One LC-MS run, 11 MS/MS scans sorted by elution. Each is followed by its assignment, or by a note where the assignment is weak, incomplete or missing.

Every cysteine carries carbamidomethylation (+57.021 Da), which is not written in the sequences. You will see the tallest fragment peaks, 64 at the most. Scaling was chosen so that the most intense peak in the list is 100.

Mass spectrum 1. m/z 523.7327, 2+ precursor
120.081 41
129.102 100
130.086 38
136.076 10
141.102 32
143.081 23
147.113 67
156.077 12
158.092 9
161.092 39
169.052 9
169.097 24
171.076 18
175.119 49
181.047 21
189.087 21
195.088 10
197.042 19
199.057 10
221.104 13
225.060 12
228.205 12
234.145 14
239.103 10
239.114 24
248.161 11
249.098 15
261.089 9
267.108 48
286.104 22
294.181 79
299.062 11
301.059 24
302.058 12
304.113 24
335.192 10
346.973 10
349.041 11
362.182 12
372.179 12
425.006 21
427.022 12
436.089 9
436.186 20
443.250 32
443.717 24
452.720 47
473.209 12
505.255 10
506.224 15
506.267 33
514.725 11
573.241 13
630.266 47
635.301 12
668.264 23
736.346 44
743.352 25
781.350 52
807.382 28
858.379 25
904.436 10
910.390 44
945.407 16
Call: TSDLGHCEK
Confidence in the match: firm
Monoisotopic mass: 1045.4499 Da; Precursor mass error: +0.9 ppm; Specificity: one end was not made by the enzyme; Stretches of unproven order: C7-E8
Matched peaks: 129.102 [y1-H2O] | 130.086 [y1-NH3] | 147.113 [y1] | 161.092 [a2] | 171.076 [b2-H2O] | 189.087 [b2] | 286.104 [b3-H2O] | 304.113 [b3] | 372.179 [y6^2] | 436.186 [y3] | 473.209 [y8^2] | 514.725 [p-H2O^2] | 573.241 [y4] | 630.266 [y5] | 743.352 [y6] | 858.379 [y7] | 945.407 [y8]

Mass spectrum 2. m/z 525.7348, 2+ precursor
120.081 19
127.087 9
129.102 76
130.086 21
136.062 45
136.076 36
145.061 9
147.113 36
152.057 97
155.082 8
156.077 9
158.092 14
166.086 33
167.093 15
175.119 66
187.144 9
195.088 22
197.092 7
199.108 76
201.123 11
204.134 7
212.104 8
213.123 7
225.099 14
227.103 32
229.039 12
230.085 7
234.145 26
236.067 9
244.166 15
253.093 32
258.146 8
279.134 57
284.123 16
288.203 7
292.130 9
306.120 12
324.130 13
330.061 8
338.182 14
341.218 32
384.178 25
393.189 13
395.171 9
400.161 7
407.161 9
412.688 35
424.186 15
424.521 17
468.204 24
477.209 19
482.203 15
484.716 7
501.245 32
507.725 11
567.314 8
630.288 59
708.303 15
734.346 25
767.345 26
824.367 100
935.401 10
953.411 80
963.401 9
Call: PEGHEYYR
Confidence in the match: firm
Monoisotopic mass: 1049.4567 Da; Precursor mass error: -1.5 ppm; Specificity: one end was not made by the enzyme; Stretches of unproven order: none
Matched peaks: 136.076 [Y immonium] | 158.092 [y1-NH3] | 167.093 [int GH-CO] | 175.119 [y1] | 195.088 [int GH] | 199.108 [a2] | 227.103 [b2] | 284.123 [b3] | 306.120 [int EGH-H2O] | 324.130 [int EGH] | 338.182 [y2] | 384.178 [y5^2] | 412.688 [y6^2] | 468.204 [y7-H2O^2] | 477.209 [y7^2] | 501.245 [y3] | 630.288 [y4] | 767.345 [y5] | 824.367 [y6] | 935.401 [y7-H2O] | 953.411 [y7]

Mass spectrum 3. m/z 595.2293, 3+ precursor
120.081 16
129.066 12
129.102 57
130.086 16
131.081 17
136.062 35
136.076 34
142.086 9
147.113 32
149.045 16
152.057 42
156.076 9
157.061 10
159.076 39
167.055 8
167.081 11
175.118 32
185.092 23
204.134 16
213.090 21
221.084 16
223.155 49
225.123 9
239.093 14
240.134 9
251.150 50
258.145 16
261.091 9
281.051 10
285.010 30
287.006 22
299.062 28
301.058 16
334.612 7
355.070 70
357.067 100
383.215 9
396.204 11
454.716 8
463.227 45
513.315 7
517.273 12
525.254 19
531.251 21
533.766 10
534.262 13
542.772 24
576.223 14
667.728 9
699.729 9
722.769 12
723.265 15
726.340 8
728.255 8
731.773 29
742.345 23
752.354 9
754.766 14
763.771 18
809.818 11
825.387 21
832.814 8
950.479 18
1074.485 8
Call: TGVAGEDM(ox)QDNSGTYGK with a calcium ion in place of two protons (+37.947 Da); the site is not settled
Confidence in the match: tentative
Matched peaks: 129.102 [y1-H2O] | 130.086 [y1-NH3] | 131.081 [a2] | 136.076 [Y immonium] | 147.113 [y1] | 159.076 [b2] | 204.134 [y2] | 240.134 [b3-H2O] | 258.145 [b3] | 726.340 [y7] | 728.255 [y13^2] | 731.773 [y14-CH4SO^2] | 754.766 [y14-H2O^2] | 763.771 [y14^2] | 832.814 [y16-H2O^2]

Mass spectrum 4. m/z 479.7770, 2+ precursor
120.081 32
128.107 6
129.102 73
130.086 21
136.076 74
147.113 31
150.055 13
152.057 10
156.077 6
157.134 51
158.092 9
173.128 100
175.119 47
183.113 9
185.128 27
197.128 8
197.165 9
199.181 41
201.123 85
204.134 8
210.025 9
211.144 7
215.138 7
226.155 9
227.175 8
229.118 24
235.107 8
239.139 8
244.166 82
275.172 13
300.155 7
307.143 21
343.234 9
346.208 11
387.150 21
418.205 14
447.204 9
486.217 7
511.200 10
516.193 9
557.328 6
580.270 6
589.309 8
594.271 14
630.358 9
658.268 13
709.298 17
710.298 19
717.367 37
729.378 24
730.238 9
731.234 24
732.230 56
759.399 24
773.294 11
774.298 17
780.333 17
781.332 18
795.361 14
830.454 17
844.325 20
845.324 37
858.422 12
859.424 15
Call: KIQEVWR
Confidence in the match: fair
Matched peaks: 158.092 [y1-NH3] | 175.119 [y1] | 589.309 [y4] | 717.367 [y5] | 830.454 [y6]

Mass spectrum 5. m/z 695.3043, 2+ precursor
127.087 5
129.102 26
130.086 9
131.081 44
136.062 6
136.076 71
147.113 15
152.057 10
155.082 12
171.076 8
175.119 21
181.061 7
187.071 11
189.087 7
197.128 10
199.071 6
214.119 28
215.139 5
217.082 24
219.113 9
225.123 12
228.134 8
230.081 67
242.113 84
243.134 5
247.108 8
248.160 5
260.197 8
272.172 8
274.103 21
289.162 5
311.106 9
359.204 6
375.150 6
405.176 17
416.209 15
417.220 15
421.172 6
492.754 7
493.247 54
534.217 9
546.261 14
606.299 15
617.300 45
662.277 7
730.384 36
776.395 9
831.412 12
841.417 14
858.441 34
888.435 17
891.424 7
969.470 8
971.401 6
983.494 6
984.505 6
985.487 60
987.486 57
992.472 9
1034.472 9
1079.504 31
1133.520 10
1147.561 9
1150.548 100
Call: YM(ox)STDCENLLK
Confidence in the match: good
Monoisotopic mass: 1388.5952 Da; Precursor mass error: -0.8 ppm; Specificity: one end was not made by the enzyme; Stretches of unproven order: Y1-M2, C6-L9
Matched peaks: 129.102 [y1-H2O] | 130.086 [y1-NH3] | 136.076 [Y immonium] | 147.113 [y1] | 247.108 [b2-CH4SO] | 260.197 [y2] | 311.106 [b2] | 776.395 [y6] | 891.424 [y7] | 992.472 [y8] | 1079.504 [y9]

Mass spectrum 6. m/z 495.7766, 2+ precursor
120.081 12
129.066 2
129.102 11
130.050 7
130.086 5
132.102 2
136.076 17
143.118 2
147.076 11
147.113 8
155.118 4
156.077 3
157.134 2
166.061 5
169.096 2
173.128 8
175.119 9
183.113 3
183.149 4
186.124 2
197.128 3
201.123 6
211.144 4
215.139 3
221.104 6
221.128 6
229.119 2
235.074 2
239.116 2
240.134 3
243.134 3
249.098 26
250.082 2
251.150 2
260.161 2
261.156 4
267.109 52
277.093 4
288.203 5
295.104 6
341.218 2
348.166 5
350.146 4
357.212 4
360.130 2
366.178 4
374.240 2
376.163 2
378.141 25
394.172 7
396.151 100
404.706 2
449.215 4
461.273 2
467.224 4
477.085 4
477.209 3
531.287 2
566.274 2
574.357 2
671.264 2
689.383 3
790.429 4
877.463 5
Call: LSTDLSLNK
Confidence in the match: good
Monoisotopic mass: 989.5393 Da; Precursor mass error: -0.7 ppm; Specificity: one end was not made by the enzyme; Stretches of unproven order: none
Matched peaks: 129.102 [y1-H2O] | 130.086 [y1-NH3] | 147.113 [y1] | 173.128 [a2] | 183.113 [b2-H2O] | 201.123 [b2] | 261.156 [y2] | 357.212 [y3-NH3] | 374.240 [y3] | 461.273 [y4] | 574.357 [y5] | 689.383 [y6] | 790.429 [y7] | 877.463 [y8]

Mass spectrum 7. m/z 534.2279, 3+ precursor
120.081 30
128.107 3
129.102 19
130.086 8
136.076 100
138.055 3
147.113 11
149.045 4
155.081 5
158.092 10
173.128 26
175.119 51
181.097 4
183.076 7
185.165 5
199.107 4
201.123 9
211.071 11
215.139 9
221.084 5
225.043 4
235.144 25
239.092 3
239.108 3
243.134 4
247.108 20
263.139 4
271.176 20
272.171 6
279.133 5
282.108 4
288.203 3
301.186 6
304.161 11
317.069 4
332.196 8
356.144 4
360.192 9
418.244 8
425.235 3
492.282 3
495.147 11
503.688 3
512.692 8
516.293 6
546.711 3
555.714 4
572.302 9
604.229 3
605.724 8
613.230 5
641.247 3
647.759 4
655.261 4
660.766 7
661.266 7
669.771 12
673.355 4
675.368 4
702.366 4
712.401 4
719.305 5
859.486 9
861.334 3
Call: YVLDDEYTSSVGSK and a calcium ion in place of two protons (+37.947 Da), position not fixed by the fragments
Confidence in the match: tentative
Matched peaks: 129.102 [y1-H2O] | 130.086 [y1-NH3] | 136.076 [Y immonium] | 147.113 [y1] | 235.144 [a2] | 263.139 [b2] | 546.711 [y10-H2O^2] | 555.714 [y10^2] | 604.229 [y11-H2O^2] | 613.230 [y11^2] | 660.766 [y12-H2O^2] | 661.266 [y12-H2O^2+i] | 669.771 [y12^2] | 719.305 [y13^2]

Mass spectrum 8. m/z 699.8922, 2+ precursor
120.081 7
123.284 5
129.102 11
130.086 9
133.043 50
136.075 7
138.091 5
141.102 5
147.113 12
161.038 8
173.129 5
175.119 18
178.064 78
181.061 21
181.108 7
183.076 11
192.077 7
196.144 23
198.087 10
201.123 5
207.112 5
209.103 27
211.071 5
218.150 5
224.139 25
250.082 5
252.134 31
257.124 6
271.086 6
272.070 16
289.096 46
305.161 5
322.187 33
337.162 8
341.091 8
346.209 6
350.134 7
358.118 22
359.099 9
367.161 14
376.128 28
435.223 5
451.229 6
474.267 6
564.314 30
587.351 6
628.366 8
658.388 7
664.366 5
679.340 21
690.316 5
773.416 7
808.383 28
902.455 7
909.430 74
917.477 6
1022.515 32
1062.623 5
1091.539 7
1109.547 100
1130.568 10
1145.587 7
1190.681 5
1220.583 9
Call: AHQLW(kyn)LSVEALK
Confidence in the match: speculative
Matched peaks: 129.102 [y1-H2O] | 130.086 [y1-NH3] | 147.113 [y1] | 181.108 [a2] | 209.103 [b2] | 337.162 [b3] | 628.366 [y6-H2O] | 664.366 [y11^2] | 1062.623 [y9] | 1190.681 [y10]

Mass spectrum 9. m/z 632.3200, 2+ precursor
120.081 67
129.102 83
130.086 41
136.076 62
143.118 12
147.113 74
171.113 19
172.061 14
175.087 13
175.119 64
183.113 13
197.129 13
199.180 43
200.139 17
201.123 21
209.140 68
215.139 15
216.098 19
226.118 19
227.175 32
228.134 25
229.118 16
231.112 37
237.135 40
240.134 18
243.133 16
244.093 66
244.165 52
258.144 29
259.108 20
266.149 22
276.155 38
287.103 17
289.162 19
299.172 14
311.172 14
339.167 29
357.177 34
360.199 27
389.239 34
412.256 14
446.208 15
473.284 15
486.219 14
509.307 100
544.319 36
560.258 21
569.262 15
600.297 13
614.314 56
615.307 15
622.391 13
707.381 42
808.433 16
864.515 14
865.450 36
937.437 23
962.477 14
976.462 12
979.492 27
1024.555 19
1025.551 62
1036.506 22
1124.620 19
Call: (ac)-ELNGTYAIAGGR
Confidence in the match: good
Monoisotopic mass: 1262.6255 Da; Precursor mass error: -0.1 ppm; Stretches of unproven order: none
Matched peaks: 136.076 [Y immonium] | 172.061 [b1] | 175.119 [y1] | 289.162 [y3] | 360.199 [y4] | 473.284 [y5] | 544.319 [y6] | 707.381 [y7] | 808.433 [y8] | 865.450 [y9] | 962.477 [y10-NH3] | 979.492 [y10]

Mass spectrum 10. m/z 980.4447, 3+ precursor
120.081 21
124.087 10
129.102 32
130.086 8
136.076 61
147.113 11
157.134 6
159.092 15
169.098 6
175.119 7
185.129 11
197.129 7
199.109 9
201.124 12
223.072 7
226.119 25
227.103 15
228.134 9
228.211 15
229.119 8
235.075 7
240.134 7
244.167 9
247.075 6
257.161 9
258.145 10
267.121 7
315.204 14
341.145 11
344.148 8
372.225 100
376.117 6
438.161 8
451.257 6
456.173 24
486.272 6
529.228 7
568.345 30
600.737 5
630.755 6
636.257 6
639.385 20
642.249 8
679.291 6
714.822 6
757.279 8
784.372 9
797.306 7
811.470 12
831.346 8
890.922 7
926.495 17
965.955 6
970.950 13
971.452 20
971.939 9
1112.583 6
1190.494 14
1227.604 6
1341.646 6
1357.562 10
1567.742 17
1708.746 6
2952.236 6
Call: IAGDGDTSNFETYPENDWDTAAPVPQK at M+1
Confidence in the match: firm
Monoisotopic mass: 2937.2941 Da; Stretches of unproven order: I1-A2, G3-D6, T7-N9, F10-Y13, P14-E15, T20-A21, P23-V24, P25-Q26
Matched peaks: 120.081 [F immonium] | 129.102 [y1-H2O] | 130.086 [y1-NH3] | 136.076 [Y immonium] | 147.113 [y1] | 157.134 [a2] | 159.092 [W immonium] | 169.098 [int AP] | 185.129 [b2] | 197.129 [int PV] | 199.109 [int PE-CO] | 226.119 [int PQ] | 227.103 [int PE] | 240.134 [int AAP] | 257.161 [y2-H2O] | 258.145 [y2-NH3] | 341.145 [int PEN] | 372.225 [y3] | 456.173 [int PEND] | 529.228 [b6] | 568.345 [y5] | 639.385 [y6] | 642.249 [int PENDW] | 757.279 [int PENDWD] | 784.372 [y14^2] | 811.470 [y8] | 831.346 [b9] | 926.495 [y9] | 971.939 [y17-H2O^2] | 1112.583 [y10] | 1190.494 [b12-H2O] | 1227.604 [y11] | 1341.646 [y12] | 1567.742 [y14]

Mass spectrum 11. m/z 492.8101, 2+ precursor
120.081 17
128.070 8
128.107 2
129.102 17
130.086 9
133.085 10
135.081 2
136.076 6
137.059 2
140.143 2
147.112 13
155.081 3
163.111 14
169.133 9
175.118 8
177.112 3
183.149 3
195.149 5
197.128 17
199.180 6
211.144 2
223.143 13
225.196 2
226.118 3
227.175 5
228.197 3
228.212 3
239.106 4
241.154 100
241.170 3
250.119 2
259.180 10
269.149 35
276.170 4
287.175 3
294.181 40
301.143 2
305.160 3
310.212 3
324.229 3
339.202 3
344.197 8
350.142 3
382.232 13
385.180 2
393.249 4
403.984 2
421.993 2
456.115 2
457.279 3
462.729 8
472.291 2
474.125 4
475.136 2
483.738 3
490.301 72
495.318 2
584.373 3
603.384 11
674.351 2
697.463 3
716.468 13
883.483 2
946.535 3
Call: (+26)-EILIPVFK
Confidence in the match: good
Monoisotopic mass: 983.6056 Da; Precursor mass error: +0.1 ppm; Stretches of unproven order: E1-I2
Matched peaks: 120.081 [F immonium] | 128.070 [a1] | 129.102 [y1-H2O] | 130.086 [y1-NH3] | 147.112 [y1] | 169.133 [int PV-CO] | 183.149 [int IP-CO] | 197.128 [int PV] | 199.180 [int IL-CO] | 211.144 [int IP] | 227.175 [int IL] | 241.154 [a2] | 269.149 [b2] | 276.170 [y2-H2O] | 294.181 [y2] | 310.212 [int IPV] | 324.229 [int LIP] | 344.197 [int PVF] | 382.232 [b3] | 393.249 [y3] | 457.279 [int IPVF] | 472.291 [y4-H2O] | 490.301 [y4] | 495.318 [b4] | 603.384 [y5] | 716.468 [y6]

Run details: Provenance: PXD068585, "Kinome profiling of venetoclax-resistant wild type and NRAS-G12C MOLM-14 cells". This sample is of Homo sapiens origin. The study asks how acute myeloid leukemia cells become resistant to venetoclax and gilteritinib, with RAS pathway stimulation as the suspected cause. Kinome profiling by multiplexed kinase inhibitor bead enrichment compared MOLM-14 cells with wild type or G12C-mutant NRAS, either treatment-naive or venetoclax resistant. Sample conditions: strain: MOLM-14; material: cells; genotype: NRAS G12C; extract: multiplexed kinase inhibitor bead enrichment. The proteins were cleaved with trypsin. Peptides were fragmented with HCD and the spectra were recorded on Q Exactive HF.